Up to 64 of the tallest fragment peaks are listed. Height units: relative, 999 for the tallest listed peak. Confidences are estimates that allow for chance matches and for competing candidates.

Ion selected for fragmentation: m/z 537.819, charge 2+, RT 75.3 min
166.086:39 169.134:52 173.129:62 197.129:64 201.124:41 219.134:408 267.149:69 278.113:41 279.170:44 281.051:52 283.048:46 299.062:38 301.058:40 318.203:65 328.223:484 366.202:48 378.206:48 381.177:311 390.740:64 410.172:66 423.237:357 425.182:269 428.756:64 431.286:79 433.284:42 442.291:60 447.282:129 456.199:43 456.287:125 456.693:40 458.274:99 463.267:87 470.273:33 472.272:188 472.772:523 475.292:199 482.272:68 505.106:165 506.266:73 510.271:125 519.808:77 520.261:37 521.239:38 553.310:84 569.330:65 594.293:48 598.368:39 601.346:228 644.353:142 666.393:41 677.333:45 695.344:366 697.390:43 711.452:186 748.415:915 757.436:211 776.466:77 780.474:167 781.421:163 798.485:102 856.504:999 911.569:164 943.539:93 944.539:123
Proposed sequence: SRLTWLVSL
Confidence: secure, 99%
Mods: none
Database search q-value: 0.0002
Source protein: Biliverdin reductase A (BLVRA, P53004)
Residues: 171-179
Precursor neutral mass: 1073.623 Da
Ion assignments: 201.12 [y(2)-H2O], 219.13 [y(2)], 318.20 [y(3)], 428.76 [b(7)++], 431.29 [y(4)], 458.27 [b(4)], 463.27 [b(8)-H2O++], 472.27 [b(8)++], 644.35 [b(5)], 757.44 [b(6)], 856.50 [b(7)], 943.54 [b(8)]

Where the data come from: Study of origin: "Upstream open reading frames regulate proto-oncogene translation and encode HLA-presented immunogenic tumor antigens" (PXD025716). Organism: Homo sapiens. Experimental condition: material: CD34-enriched hematopoietic progenitor cells from mobilized blood; clinical group: benign (no hematological malignancy); extract: HLA class I peptides (W6/32 immunoaffinity); method: nano-LC-MS/MS, Orbitrap Fusion Lumos, CID, positive. The peptides went into the measurement without being digested by a protease. How were the ions fragmented? By CID.